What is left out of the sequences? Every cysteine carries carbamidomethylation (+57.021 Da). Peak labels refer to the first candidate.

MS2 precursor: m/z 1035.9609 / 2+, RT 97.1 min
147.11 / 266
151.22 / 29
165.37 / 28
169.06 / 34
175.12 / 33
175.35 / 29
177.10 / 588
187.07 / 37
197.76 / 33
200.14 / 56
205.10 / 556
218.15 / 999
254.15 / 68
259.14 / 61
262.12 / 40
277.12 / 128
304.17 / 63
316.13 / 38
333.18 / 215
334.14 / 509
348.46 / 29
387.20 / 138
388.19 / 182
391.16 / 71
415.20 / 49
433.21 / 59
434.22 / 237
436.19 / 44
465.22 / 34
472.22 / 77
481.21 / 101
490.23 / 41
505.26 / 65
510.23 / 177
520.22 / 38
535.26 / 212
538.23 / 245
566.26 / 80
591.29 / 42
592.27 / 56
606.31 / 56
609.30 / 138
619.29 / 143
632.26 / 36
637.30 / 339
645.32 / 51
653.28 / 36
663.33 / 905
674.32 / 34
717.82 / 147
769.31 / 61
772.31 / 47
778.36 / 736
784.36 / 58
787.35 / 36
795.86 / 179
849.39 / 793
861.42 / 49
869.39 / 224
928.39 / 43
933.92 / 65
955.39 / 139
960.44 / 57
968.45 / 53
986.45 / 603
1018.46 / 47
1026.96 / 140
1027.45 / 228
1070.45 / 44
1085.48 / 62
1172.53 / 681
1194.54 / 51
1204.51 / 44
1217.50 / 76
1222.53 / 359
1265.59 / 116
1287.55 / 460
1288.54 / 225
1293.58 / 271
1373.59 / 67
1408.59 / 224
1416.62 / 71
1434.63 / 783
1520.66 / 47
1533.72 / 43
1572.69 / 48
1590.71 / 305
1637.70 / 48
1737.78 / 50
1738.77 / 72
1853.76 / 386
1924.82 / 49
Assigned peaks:
ion	m/z
y1	147.11
y2	218.15
y3	333.18
y4	434.22
y5	505.26
y6	606.31
y7	663.33
y8	778.36
y9	849.39
y10	986.45
y11	1172.53
y12	1287.55
y13	1434.63
y13^2	717.82
y14	1533.72
y15	1590.71
y15^2	795.86
y16	1737.78
y16^2	869.39
y17^2	933.92
b2	205.10
b3	334.14
b4	481.21
b5	538.23
b6	637.30
b7	784.36
b9	1085.48
b10	1222.53
b11	1293.58
b12	1408.59
b15	1637.70
b16	1738.77
b17	1853.76
b18	1924.82
y2-H2O	200.14
y7-H2O	645.32
y10-H2O	968.45
y13-H2O	1416.62
y15-H2O	1572.69
y15-NH3^2	787.35
b3-H2O	316.13
b5-H2O	520.22
b6-H2O	619.29
b10-H2O	1204.51
a2	177.10
a6	609.30
a10	1194.54
precursor-H2O^2	1026.96
precursor-NH3^2	1027.45
FE internal	277.12
FGV internal	304.17
Assignment: GFEFGVFDWHAN(deam)GTATDAK
Estimated confidence: near certain
Modified residues: deamidation on N12
Elemental formula: C95H127N23O30
Calculated mass: 2069.9119 Da
Mass error: -2.3 ppm
Bonds covered: 17 of 18

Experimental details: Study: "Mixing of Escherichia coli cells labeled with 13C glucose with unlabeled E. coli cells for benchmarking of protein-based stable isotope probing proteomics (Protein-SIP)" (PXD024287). Sample source (organism): Escherichia coli. Sample conditions: strain: K-12; material: cell pellet; medium: M9 minimal medium with glucose. Peptides were generated by digestion with trypsin. Instrument: Q Exactive Plus (fragmentation by HCD).